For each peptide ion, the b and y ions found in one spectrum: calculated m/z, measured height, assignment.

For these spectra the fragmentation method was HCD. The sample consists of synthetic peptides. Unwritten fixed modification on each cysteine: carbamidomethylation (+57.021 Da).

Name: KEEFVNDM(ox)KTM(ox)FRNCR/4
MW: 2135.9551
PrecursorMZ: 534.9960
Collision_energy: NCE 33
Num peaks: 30
175.119 20 y1
258.145 11 b2
317.166 1 b5++
335.150 4 y2
376.685 6 y5++
376.852 7 y8+++
387.187 12 b3
425.863 45 y9+++
449.193 4 y3
450.202 13 y6++
464.206 12 y10+++
500.726 77 y7++
502.220 16 y11+++
505.218 3 b8++
534.256 41 b4
535.243 100 y12+++
563.597 9 b13+++
564.774 44 y8++
584.266 13 y13+++
627.280 12 y14+++
633.324 21 b5
638.291 19 y9++
670.294 12 y15+++
695.805 15 y10++
747.367 5 b6
752.826 24 y11++
802.361 10 y12++
844.892 4 b13++
862.394 13 b7
875.895 5 y13++

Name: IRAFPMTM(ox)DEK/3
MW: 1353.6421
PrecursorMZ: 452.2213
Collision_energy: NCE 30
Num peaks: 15
147.113 33 y1
244.653 3 b4++
270.192 3 b2
276.155 11 y2
293.179 12 b5++
320.136 1 y5++
341.230 6 b3
391.182 8 y3
434.183 3 y7++
488.298 100 b4
538.218 8 y4
585.351 2 b5
639.265 33 y5
716.391 9 b6
770.306 5 y6

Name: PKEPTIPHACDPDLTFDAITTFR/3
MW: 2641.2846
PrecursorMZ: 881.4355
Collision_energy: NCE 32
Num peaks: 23
175.119 13 y1
226.155 92 b2
355.198 100 b3
423.235 14 y3
524.283 25 y4
623.798 12 b11++
637.367 17 y5
666.382 28 b6
708.404 46 y6
786.380 9 b14++
823.431 41 y7
940.436 17 y16++
970.499 54 y8
988.962 90 y17++
1071.547 44 y9
1144.554 35 y20++
1184.631 25 y10
1246.589 12 b11
1299.658 14 y11
1396.711 74 y12
1671.768 13 y14
1672.800 16 b15
1742.805 17 y15

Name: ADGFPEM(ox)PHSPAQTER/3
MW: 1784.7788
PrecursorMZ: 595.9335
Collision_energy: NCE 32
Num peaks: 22
175.119 14 y1
187.071 15 b2
244.093 29 b3
304.162 2 y2
351.182 1 y6++
391.161 4 b4
394.698 2 y7++
405.209 2 y3
463.228 12 y8++
511.754 12 y9++
533.268 2 y4
585.272 11 y10++
604.305 2 y5
649.793 5 y11++
698.320 100 y12++
701.358 27 y6
771.854 3 y13++
788.390 18 y7
800.365 10 y14++
857.878 4 y15++
925.449 7 y8
1022.501 41 y9

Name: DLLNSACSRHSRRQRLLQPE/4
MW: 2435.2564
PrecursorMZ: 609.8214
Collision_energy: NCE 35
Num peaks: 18
148.060 16 y1
229.118 33 b2
245.113 19 y2
342.202 4 b3
456.245 1 b4
520.304 3 y8++
554.980 2 y13+++
599.340 1 y5
608.324 3 y14+++
632.003 6 y15+++
651.010 2 b16+++
661.013 23 y16+++
688.705 3 b17+++
699.028 89 y17+++
710.400 4 y11++
731.391 54 b18+++
736.722 100 y18+++
774.417 3 y19+++

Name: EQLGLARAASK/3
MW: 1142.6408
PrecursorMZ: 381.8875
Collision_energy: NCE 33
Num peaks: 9
147.113 39 y1
234.145 19 y2
258.108 6 b2
302.182 22 y6++
358.724 13 y7++
387.235 100 y8++
443.777 39 y9++
603.357 30 y6
773.463 26 y8

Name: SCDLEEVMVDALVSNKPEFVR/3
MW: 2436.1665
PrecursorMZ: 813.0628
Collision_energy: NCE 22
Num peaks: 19
175.119 5 y1
248.070 93 b2
363.097 91 b3
476.181 39 b4
538.298 8 y9++
605.224 26 b5
630.359 7 y11++
647.351 8 y5
687.872 12 y12++
734.266 21 b6
737.407 21 y13++
802.927 62 y14++
833.335 17 b7
852.461 55 y15++
916.982 63 y16++
976.521 9 y8
981.504 100 y17++
1038.046 22 y18++
1095.559 72 y19++

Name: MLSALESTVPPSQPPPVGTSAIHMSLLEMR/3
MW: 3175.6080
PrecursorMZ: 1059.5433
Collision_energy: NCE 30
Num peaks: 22
175.119 2 y1
245.132 2 b2
306.159 4 y2
332.164 1 b3
403.201 3 b4
516.285 3 b5
645.328 4 b6
748.402 2 y6
821.426 5 y15++
869.953 16 y16++
879.443 2 y7
918.479 51 y17++
1016.502 5 y8
1026.024 2 y19++
1074.551 3 y20++
1123.077 100 y21++
1200.623 1 y10
1287.655 2 y11
1388.703 1 y12
1445.724 2 y13
1641.845 2 y15
1738.898 2 y16

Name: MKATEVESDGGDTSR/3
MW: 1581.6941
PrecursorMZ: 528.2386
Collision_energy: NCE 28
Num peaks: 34
175.119 4 y1
239.616 1 y4++
260.143 8 b2
262.151 9 y2
268.127 1 y5++
281.139 2 b5++
296.638 5 y6++
330.673 6 b6++
331.180 5 b3
354.151 7 y7++
363.199 27 y3
395.194 10 b7++
397.667 8 y8++
432.228 5 b4
438.710 4 b8++
462.189 2 y9++
478.226 25 y4
496.224 6 b9++
511.723 2 y10++
524.734 1 b10++
535.247 35 y5
561.270 27 b5
592.269 100 y6
610.759 1 b12++
660.339 42 b6
707.295 45 y7
726.334 6 y14++
789.381 24 b7
794.328 69 y8
876.413 5 b8
923.370 12 y9
991.440 4 b9
1022.439 1 y10
1048.462 1 b10

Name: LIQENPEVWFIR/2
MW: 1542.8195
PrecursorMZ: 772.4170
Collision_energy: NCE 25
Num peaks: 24
175.119 8 y1
227.175 15 b2
288.203 6 y2
355.234 23 b3
435.271 16 y3
473.761 6 y7++
484.277 12 b4
530.782 3 y8++
598.320 19 b5
621.351 31 y4
659.333 39 y10++
695.372 1 b6
715.875 5 y11++
720.419 8 y5
824.415 1 b7
849.462 5 y6
923.483 6 b8
946.515 100 y7
1060.557 43 y8
1109.563 3 b9
1189.600 42 y9
1256.631 1 b10
1317.659 28 y10
1430.743 1 y11

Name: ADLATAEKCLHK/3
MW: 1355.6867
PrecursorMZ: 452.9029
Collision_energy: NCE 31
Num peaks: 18
147.113 35 y1
187.071 45 b2
284.172 14 y2
300.155 12 b3
343.194 11 y5++
407.716 6 y6++
443.234 24 y7++
493.758 78 y8++
529.277 100 y9++
537.268 5 b10++
557.286 15 y4
585.819 78 y10++
643.332 74 y11++
685.381 20 y5
814.424 15 y6
885.461 12 y7
986.509 16 y8
1057.546 6 y9